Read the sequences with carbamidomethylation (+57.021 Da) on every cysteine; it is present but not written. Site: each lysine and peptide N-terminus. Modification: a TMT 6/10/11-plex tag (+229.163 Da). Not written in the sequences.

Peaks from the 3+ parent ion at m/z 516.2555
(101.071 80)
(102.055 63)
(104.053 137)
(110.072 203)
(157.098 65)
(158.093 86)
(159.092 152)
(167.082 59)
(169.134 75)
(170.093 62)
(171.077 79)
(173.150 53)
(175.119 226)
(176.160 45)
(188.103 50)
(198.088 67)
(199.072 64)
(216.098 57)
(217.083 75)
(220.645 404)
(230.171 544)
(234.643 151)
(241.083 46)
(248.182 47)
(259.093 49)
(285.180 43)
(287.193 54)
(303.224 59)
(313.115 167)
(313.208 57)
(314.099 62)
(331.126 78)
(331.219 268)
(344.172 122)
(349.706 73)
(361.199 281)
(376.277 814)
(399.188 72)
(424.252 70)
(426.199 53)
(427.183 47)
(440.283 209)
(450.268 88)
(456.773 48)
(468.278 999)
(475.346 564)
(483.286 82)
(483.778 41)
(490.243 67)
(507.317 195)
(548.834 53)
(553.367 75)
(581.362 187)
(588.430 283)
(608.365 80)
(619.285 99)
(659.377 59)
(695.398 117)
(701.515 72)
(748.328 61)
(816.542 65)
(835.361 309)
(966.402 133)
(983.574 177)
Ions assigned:
y1 +R 175.119
y2 +W 361.199
y3 +E 490.243
y4 +E 619.285
y5 +E 748.328
y6 +S 835.361
y7 +M 966.402
b1 +T 331.219
b2 +H 468.278
b2++ 234.643
b3 +L 581.362
y1-NH3 158.093
y2-NH3 344.172
b2-H2O 450.268
a1 303.224
a2 440.283
a3 553.367
SE-H2O internal 199.072
SE internal 217.083
EE-H2O internal 241.083
EE internal 259.093
E immonium 102.055
M immonium 104.053
H immonium 110.072
W immonium 159.092
intact tag 230.171
Call: THLMSEEEWR
Confidence: 0.99
Modified residues: only the fixed ones; Molecular formula: C64[13C]4H104N17[15N]O21S; Calculated mass: 1545.7449 Da; Precursor mass error: -0.1 ppm; Share of listed intensity explained: 51%; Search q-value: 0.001; Protein match: Cyclin-dependent kinases regulatory subunit 2 (CKS2, P33552); Position in protein: 35-44; Taxon: Homo sapiens; Observed mass: 1545.745 Da; Order taken from the database: none

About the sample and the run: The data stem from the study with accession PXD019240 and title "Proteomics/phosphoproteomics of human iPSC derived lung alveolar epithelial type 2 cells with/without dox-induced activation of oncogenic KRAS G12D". Source organism: Homo sapiens. Recorded for this sample: strain: iPSC line with NKX2-1 GFP and SFTPC tdTomato reporters; material: iPSC-derived alveolar epithelial type 2 cells; genotype: doxycycline-inducible KRAS G12D in AAVS1; extract: whole proteome; tmt mix: doxycycline vs vehicle. The digestion used trypsin. These spectra were measured on Q Exactive HF-X. Fragment m/z values are singly charged equivalents where a charge could be assigned, and as recorded otherwise.